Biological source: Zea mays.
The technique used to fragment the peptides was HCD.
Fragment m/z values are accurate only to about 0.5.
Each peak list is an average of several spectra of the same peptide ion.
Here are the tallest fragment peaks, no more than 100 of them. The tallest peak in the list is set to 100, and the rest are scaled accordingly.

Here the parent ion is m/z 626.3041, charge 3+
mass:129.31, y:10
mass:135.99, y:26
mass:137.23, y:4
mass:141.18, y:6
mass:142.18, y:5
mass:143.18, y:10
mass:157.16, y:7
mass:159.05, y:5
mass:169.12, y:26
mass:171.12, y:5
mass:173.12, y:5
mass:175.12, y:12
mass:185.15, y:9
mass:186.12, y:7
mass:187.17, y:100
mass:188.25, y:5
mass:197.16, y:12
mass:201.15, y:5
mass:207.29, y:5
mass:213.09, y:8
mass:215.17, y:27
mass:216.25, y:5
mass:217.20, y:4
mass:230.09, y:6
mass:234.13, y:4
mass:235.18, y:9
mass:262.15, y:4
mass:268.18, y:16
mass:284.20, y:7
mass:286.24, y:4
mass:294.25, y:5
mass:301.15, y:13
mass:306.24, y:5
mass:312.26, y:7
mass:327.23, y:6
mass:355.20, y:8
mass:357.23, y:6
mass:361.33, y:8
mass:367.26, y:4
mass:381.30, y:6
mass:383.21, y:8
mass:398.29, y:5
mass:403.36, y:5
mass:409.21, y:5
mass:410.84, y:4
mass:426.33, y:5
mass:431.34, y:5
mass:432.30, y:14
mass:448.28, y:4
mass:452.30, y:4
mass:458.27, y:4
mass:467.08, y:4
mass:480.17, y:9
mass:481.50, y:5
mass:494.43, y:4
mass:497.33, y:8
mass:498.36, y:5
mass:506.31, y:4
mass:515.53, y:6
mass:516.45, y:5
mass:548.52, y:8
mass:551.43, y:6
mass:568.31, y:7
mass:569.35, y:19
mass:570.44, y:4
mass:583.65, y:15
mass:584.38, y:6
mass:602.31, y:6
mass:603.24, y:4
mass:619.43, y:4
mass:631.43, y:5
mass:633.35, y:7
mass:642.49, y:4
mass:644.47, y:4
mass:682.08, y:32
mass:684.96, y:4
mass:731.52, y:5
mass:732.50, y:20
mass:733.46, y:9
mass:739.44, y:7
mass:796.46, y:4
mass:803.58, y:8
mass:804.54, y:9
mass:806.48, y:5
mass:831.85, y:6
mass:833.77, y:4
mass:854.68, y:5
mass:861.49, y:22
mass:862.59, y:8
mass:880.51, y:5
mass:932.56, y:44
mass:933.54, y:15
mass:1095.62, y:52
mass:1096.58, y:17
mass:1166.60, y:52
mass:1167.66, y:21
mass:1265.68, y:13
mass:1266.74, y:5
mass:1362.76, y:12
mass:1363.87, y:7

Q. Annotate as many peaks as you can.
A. 175.12 y1, 361.33 y2, 432.30 y3, 569.35 y4, 732.50 y5, 861.49 y6, 932.56 y7, 1095.62 y8, 548.52 y8(2+), 1166.60 y9, 583.65 y9(2+), 1265.68 y10, 633.35 y10(2+), 1362.76 y11, 682.08 y11(2+), 739.44 y12(2+), 796.46 y13(2+), 215.17 b2, 286.24 b3, 157.16 y1-H2O, 197.16 b2-H2O, 268.18 b3-H2O, 497.33 b5-H2O, 187.17 a2, 135.99 immonium Y, 570.44 y4+i, 733.46 y5+i, 862.59 y6+i, 933.54 y7+i, 1096.58 y8+i, 1167.66 y9+i, 1266.74 y10+i, 1363.87 y11+i

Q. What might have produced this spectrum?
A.
- TLANDPVAYAEYHAWR (confidence 99%)

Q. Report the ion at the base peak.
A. The ion a2 gives the peak at m/z 187.17; it corresponds to the first 2 residues (TL), charge 1+, minus CO.